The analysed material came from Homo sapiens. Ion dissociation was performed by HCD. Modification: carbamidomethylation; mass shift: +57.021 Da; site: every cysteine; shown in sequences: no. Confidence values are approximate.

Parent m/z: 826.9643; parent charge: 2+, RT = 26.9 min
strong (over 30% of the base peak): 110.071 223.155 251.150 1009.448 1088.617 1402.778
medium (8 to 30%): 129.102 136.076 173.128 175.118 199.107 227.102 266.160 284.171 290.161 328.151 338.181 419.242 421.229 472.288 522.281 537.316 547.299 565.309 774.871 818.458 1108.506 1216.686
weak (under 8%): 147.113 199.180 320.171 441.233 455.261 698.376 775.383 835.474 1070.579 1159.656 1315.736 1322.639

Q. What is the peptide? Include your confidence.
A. HLSVGAPGVVTITHHK [99%]

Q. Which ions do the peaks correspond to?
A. imm(H) at 110.07 | y1-18 at 129.10 | y1 at 147.11 | a2 at 223.16 | b2 at 251.15 | y2-18 at 266.16 | y2 at 284.17 | b3-18 at 320.17 | b3 at 338.18 | b4-18 at 419.24 | y3 at 421.23 | y4 at 522.28 | a6 at 537.32 | b6-18 at 547.30 | b6 at 565.31 | b9 at 818.46 | y7 at 835.47 | y10 at 1088.62 | y11 at 1159.66 | y12 at 1216.69 | y13 at 1315.74 | y14 at 1402.78